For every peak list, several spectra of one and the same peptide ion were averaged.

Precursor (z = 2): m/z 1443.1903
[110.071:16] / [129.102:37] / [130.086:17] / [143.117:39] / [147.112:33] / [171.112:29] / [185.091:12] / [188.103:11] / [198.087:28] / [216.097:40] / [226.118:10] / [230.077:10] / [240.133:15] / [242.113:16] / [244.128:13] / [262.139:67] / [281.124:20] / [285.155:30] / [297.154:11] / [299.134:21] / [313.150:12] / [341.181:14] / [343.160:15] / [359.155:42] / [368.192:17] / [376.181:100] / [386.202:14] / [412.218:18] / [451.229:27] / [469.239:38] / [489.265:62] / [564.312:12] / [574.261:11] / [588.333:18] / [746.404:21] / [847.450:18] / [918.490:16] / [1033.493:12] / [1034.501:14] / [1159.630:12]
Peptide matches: {"AVNTTLNGGEQW(cm)MHEGAIATGTVINDK": "probable, 90%"}
Modified residues: carboxymethylation on W12 | Cleavages seen: 12 of 26 | Protein match: Antigen 43 (flu, P39180) | Taxon: Escherichia coli
Peak identities:
Imm-H 110.071
y1-H2O 129.102
y1-NH3 130.086
a2 143.117
y1 147.112
b2 171.112
internal NT-CO 188.103
internal NT-H2O 198.087
internal NT 216.097
internal ND 230.077
y2-H2O 244.128
y2 262.139
b3 285.155
internal IND 343.160
y3-NH3 359.155
b4-H2O 368.192
y3 376.181
b4 386.202
b5-H2O 469.239
y4 489.265
y5 588.333
y7 746.404
y8 847.450
y9 918.490
y12 1159.630

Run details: organism=Escherichia coli. Fragmentation by HCD.